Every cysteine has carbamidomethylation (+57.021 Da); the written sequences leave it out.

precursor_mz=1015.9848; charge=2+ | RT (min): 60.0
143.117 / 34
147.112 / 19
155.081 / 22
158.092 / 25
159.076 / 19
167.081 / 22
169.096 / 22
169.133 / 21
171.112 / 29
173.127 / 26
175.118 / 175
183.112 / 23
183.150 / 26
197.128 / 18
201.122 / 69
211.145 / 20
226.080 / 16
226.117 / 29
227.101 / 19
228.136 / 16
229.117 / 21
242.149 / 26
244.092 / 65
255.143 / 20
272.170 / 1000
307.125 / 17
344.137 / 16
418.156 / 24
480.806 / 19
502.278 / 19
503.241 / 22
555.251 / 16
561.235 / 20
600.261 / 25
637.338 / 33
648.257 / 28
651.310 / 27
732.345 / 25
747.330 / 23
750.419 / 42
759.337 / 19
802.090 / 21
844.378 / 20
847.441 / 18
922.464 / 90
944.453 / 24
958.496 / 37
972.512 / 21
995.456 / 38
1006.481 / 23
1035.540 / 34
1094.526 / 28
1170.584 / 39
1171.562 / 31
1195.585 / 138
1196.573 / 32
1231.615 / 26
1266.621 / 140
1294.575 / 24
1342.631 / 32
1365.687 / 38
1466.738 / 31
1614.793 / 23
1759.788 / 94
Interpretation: SSDQFTVACLGDLHLDPR [99%]
Mods: only the fixed ones
Chemical formula: C86H135N25O30S
Error: +1.1 ppm
Bonds covered: 10 of 17
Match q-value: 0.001
Species: Phaeodactylum tricornutum
Measured neutral mass: 2029.955 Da
What each peak is: 143.117 [int(VA-CO)], 158.092 [y_1-NH3], 171.112 [int(VA)], 173.127 [int(TV-CO)], 175.118 [y_1], 183.112 [int(TV-H2O)], 201.122 [int(TV)], 229.117 [int(DL)], 244.092 [int(DQ)], 255.143 [y_2-NH3], 272.170 [y_2], 418.156 [b_4], 637.338 [y_5], 648.257 [b_6-H2O], 747.330 [b_7-H2O], 750.419 [y_6], 847.441 [y_7-H2O], 922.464 [y_8], 1195.585 [y_10], 1266.621 [y_11], 1365.687 [y_12], 1466.738 [y_13], 1759.788 [b_16]

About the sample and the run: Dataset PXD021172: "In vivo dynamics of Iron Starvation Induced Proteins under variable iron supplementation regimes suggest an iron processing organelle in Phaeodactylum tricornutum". The sample material stems from Phaeodactylum tricornutum. Sample conditions: material: cells. The proteins underwent trypsin digestion. Mass spectrometer used: Q Exactive Plus.